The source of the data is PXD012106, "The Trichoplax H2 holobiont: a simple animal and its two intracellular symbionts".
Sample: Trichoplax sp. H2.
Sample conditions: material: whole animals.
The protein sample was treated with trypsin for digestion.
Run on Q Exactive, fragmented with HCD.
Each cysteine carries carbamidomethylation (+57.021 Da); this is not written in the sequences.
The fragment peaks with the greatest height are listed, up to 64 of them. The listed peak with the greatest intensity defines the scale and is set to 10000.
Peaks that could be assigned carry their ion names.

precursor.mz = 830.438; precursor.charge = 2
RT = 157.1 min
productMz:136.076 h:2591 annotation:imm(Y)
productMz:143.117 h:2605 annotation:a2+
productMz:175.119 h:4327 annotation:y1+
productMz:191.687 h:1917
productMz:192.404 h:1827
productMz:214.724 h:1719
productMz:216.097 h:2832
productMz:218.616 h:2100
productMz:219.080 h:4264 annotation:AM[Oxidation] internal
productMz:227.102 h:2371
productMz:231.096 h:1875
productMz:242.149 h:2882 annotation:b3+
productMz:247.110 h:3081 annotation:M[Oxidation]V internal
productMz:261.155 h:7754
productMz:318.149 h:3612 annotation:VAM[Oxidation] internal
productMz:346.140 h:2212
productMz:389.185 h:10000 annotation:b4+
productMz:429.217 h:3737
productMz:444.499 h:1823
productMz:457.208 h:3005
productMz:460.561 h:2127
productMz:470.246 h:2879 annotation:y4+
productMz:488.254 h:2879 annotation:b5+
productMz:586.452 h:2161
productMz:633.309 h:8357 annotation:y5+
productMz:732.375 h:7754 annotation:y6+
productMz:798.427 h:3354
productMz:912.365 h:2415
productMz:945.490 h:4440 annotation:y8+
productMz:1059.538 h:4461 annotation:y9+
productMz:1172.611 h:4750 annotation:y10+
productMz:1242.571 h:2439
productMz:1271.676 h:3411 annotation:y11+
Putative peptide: AVAM[Oxidation]VLNNVVYGTHR (0.99)
PTMs: oxidation on M4
Explained intensity: 61%
Precursor neutral mass: 1658.861 Da